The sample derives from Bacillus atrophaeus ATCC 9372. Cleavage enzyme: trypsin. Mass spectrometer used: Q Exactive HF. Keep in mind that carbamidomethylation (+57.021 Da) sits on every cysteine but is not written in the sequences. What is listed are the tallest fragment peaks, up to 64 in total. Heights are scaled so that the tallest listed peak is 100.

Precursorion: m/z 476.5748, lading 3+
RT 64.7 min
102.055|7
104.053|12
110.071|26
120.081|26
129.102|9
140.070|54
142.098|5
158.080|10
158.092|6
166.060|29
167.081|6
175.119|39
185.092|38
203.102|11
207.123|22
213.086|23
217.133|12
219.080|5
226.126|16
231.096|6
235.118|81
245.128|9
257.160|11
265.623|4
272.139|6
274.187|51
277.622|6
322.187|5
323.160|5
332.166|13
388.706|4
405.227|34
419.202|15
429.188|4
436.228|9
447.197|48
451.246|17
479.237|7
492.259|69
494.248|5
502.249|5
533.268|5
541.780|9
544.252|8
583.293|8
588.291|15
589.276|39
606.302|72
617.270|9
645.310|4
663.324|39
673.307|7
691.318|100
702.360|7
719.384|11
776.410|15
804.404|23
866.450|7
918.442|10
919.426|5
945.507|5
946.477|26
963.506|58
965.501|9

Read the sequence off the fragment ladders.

For the precursor at m/z 476.5748 in charge state 3+, the neutral mass is 1426.703 Da.

The y series is read from the C-terminus and starts from water plus a proton (19.018):
y1 175.119: +156.101 = R
y2 274.187: +99.068 = V
y3 405.227: +131.040 = M
y4 492.259: +87.032 = S
y5 606.302: +114.043 = N
y6 719.384: +113.082 = L/I
y7 866.450: +147.066 = F
y8 963.506: +97.056 = P
End of the y ladder to MH+: 464.20 = residues left unassigned

Combined: <gap 464.20>PFLNSMVR. These steps give only the mass of each gap. Any L could be I.

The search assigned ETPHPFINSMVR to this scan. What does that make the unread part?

ETPH weighs 464.202, for the gap of 464.20.
Its calculated mass is 1426.703 Da, and the precursor gives 1426.703.

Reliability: 99%
Explained peaks:
102.055,a1
104.053,immonium M
110.071,immonium H
120.081,immonium F
158.092,y1-17
175.119,y1
203.102,a2
207.123,internal PH-28
213.086,b2-18
217.133,internal PF-28
219.080,internal SM
231.096,b2
235.118,internal PH
245.128,internal PF
257.160,y2-17
274.187,y2
405.227,y3
447.197,b4-18
479.237,internal PHPF
492.259,y4
541.780,y9-18(2+)
544.252,b5-18
588.291,y5-18
589.276,y5-17
606.302,y5
691.318,b6-18
702.360,y6-17
719.384,y6
804.404,b7-18
866.450,y7
918.442,b8-18
919.426,b8-17
946.477,y8-17
963.506,y8